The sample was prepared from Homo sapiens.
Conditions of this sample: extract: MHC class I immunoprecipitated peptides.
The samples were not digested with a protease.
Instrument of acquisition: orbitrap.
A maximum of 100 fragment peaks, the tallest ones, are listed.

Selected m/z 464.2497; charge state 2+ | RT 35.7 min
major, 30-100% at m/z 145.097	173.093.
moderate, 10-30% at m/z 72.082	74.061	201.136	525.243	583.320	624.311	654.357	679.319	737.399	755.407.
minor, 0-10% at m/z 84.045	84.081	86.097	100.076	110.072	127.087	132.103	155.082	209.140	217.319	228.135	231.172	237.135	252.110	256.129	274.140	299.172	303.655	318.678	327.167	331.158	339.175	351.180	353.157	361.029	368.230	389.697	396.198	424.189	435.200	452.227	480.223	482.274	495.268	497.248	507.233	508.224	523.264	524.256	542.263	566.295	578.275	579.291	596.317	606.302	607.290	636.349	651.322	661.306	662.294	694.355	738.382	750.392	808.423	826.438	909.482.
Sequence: TATATNHVL
Assignment confidence: confident, 99%
Competing matches: nothing close
Modifications: none
Molecular formula: C39H66N12O14
Calculated monoisotopic mass: 926.4821 Da
Precursor error: +2.9 ppm
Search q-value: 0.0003
From protein: ATP-dependent DNA helicase Q1 (RECQL, P46063)
Residues: 254-262
Taxon: Homo sapiens
Neutral mass: 926.485 Da
Labelled peaks: 132.103: y1; 231.172: y2; 368.230: y3; 482.274: y4; 583.320: y5; 654.357: y6; 755.407: y7; 826.438: y8; 173.093: b2; 274.140: b3; 566.295: y5-NH3; 636.349: y6-H2O; 318.678: y6-H2O^2+; 737.399: y7-H2O; 738.382: y7-NH3; 808.423: y8-H2O; 155.082: b2-H2O; 256.129: b3-H2O; 327.167: b4-H2O; 542.263: b6-H2O; 679.319: b7-H2O; 389.697: b8-H2O^2+; 74.061: a1; 145.097: a2; 209.140: int. HV-CO; 237.135: int. HV; 252.110: int. NH; 351.180: int. NHV; 353.157: int. TNH; 452.227: int. TNHV; 72.082: Imm-V; 86.097: Imm-L/I; 110.072: Imm-H